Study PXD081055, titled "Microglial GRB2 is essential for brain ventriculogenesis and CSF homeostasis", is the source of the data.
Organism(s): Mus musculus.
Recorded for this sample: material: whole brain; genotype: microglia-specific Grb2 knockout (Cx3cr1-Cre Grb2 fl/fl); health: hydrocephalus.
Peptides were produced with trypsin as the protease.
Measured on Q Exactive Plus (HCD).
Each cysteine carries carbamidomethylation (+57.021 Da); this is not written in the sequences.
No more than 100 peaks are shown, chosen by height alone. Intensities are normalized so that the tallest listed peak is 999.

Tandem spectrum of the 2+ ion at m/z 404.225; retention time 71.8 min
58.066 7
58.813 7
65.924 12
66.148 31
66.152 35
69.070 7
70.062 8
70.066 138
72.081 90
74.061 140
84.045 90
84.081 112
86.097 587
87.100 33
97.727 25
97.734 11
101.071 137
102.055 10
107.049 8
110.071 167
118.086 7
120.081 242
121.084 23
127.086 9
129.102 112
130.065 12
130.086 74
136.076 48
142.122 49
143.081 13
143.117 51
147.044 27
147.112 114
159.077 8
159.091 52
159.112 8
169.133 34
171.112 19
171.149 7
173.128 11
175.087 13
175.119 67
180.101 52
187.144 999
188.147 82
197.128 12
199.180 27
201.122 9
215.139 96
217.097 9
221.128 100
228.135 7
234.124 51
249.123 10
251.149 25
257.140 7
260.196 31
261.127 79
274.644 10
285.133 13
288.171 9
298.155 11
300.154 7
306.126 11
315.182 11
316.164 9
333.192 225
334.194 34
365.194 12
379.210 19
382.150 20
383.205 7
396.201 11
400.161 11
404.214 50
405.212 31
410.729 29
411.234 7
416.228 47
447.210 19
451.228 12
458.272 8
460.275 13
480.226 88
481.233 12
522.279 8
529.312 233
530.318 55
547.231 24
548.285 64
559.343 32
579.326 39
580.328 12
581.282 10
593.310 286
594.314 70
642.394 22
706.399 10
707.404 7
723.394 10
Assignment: TLLM[Oxidation]ASR
Posterior probability: 0.85
Other possibilities: something unlisted - 0.15
Molecular formula: C33H62N10O11S; Share of listed intensity explained: 55%; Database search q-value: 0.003; Source protein: Cgn protein (Cgn, Q32NZ7)
Ions assigned:
mz,ion
74.061,a1
86.097,immonium L/I
87.100,immonium L/I isotope
159.077,AS internal
175.119,y1
187.144,a2
188.147,a2 isotope
197.128,b2-H2O
215.139,b2
261.127,LM[Oxidation] internal
315.182,y3-H2O
316.164,y3-NH3
333.192,y3
334.194,y3 isotope
416.228,y4-CH4SO
480.226,y4
481.233,y4 isotope
529.312,y5-CH4SO
530.318,y5-CH4SO isotope
593.310,y5
594.314,y5 isotope
642.394,y6-CH4SO
706.399,y6
707.404,y6 isotope